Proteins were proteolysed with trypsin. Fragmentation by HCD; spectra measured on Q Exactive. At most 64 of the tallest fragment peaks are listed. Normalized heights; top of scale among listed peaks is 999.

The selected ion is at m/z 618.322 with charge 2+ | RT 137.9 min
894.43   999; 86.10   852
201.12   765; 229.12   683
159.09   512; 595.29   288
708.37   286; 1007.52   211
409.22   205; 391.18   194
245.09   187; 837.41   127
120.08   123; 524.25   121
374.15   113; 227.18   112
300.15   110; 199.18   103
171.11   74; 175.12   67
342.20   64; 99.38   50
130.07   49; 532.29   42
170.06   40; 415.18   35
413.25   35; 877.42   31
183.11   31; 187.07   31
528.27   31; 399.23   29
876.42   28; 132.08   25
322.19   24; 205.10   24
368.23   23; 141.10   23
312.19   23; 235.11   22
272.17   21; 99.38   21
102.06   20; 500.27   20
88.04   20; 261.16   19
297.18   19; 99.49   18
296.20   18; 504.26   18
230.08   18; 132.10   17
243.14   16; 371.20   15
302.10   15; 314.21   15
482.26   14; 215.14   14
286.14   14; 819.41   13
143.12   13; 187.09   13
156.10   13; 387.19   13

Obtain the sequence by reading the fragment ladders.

Precursor m/z 618.322 at 2+ works out to 1234.629 Da neutral mass.

y series from the C-terminal end, starting value H2O + H+ (19.018):
y1 175.12: +156.10 = R
y2 322.19: +147.07 = F
y3 409.22: +87.03 = S
y4 524.25: +115.03 = D
y5 595.29: +71.04 = A
y6 708.37: +113.08 = L/I
y7 837.41: +129.04 = E
y8 894.43: +57.02 = G
y9 1007.52: +113.09 = L/I
Final y -> MH+: 228.12 = a gap that may be D + L/I, or E + V (this step gives no order)

b series (read from the N-terminus; start 1.007, a proton):
b2 229.12: +228.11 = a gap that may be D + L/I, or E + V, or M + P (this step gives no order)
b3 342.20: +113.08 = L/I
b4 399.23: +57.03 = G
b5 528.27: +129.04 = E

Combined: (228.11 Da)LGELADSFR. These steps give only the mass of each gap. I and L are not distinguished.

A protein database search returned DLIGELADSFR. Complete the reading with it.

- DL: calculated 228.111, observed 228.11
The whole peptide comes to 1234.619 Da, against 1234.629 measured.

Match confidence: 99%
Explained peaks:
86.10: imm(L/I)
88.04: a1
102.06: imm(E)
120.08: imm(F)
143.12: internal IG-28
171.11: internal IG
175.12: y1
187.07: internal GE
199.18: internal LI-28
201.12: a2
215.14: internal EL-28
227.18: internal LI
229.12: b2
235.11: internal SF
243.14: internal EL
314.21: a3
322.19: y2
342.20: b3
371.20: internal GELA
387.19: internal LADS
399.23: b4
409.22: y3
500.27: a5
504.26: y9^2
524.25: y4
528.27: b5
595.29: y5
708.37: y6
819.41: y7-18
837.41: y7
876.42: y8-18
877.42: y8-18 13C
894.43: y8
1007.52: y9